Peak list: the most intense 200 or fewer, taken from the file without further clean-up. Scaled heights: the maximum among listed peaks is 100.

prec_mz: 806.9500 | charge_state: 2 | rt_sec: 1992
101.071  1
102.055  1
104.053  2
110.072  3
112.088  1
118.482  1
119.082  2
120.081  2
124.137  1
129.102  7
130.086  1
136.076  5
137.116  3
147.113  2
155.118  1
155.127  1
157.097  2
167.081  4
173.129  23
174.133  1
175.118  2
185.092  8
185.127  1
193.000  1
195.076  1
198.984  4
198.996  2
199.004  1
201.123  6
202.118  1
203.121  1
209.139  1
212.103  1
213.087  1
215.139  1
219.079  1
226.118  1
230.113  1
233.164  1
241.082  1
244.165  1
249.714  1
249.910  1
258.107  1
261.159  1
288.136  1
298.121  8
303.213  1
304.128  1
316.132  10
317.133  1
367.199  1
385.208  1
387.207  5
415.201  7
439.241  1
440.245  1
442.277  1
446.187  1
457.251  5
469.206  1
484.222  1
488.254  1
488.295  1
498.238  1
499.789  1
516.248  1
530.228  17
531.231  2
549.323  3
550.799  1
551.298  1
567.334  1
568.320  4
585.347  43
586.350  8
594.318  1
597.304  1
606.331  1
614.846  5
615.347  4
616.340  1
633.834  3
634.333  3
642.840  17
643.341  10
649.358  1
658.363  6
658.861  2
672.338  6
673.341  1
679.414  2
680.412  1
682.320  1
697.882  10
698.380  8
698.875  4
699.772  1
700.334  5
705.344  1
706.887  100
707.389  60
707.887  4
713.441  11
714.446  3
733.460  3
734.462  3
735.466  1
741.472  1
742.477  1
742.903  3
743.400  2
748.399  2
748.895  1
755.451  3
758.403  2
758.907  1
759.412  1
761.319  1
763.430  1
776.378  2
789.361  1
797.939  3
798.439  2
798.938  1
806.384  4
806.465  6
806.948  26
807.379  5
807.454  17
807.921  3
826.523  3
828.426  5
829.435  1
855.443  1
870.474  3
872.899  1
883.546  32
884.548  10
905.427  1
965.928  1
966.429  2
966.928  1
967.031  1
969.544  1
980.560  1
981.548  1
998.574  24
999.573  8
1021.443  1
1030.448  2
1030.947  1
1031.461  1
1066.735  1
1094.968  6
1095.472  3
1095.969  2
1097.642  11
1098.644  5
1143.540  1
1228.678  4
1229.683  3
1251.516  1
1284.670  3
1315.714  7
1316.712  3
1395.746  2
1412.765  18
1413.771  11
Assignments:
147.113 y1 +K
303.213 y2 +R
488.295 y4 +GQ
585.347 y5 +P
713.441 y6 +K
826.523 y7 +L
883.546 y8 +G
442.277 y8²⁺
998.574 y9 +D
499.789 y9²⁺
1097.642 y10 +V
549.323 y10²⁺
1228.678 y11 +M
614.846 y11²⁺
1315.714 y12 +S
658.363 y12²⁺
1412.765 y13 +P
706.887 y13²⁺
763.430 y14²⁺ +I
201.123 b2 +SI
385.208 b4 +PS
516.248 b5 +M
129.102 y1-H2O
130.086 y1-NH3
568.320 y5-NH3
980.560 y9-H2O
981.548 y9-NH3
606.331 y11-NH3²⁺
649.358 y12-H2O²⁺
1395.746 y13-NH3
697.882 y13-H2O²⁺
367.199 b4-H2O
498.238 b5-H2O
597.304 b6-H2O
173.129 a2
488.254 a5
797.939 precursor-H2O²⁺
806.948 precursor²⁺
157.097 int. PS-CO
167.081 int. PS-H2O
185.092 int. PS
219.079 int. SM
298.121 int. PSM-H2O
316.132 int. PSM
415.201 int. PSMV
439.241 int. PGQR
530.228 int. PSMVD
101.071 immonium Q
104.053 immonium M
112.088 immonium R-NH3
174.133 a2 iso1
317.133 int. PSM iso1
531.231 int. PSMVD iso1
586.350 y5 iso1
615.347 y11²⁺ iso1
658.861 y12²⁺ iso1
698.380 y13-H2O²⁺ iso1
698.875 y13-H2O²⁺ iso2
707.389 y13²⁺ iso1
707.887 y13²⁺ iso2
714.446 y6 iso1
798.439 precursor-H2O²⁺ iso1
798.938 precursor-H2O²⁺ iso2
807.454 precursor²⁺ iso1
884.548 y8 iso1
999.573 y9 iso1
1098.644 y10 iso1
1229.683 y11 iso1
1316.712 y12 iso1
1413.771 y13 iso1
Proposed peptides:
  SIPSMVDGLKPGQRK [probable, 90%]
Mods: none
Molecular formula: C69H121N21O21S
Cleavages seen: 13 of 14
Protein: DNA topoisomerase 2-alpha (TOP2A, P11388)
Location: 714-728
Neutral mass: 1611.885 Da

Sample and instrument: The sample comes from Homo sapiens. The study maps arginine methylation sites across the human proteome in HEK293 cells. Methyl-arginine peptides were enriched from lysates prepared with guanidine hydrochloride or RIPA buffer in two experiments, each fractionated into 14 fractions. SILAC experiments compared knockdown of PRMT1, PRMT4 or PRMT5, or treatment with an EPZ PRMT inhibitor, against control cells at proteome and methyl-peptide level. Proteolytic enzyme: trypsin. Note that fragmentation was by HCD.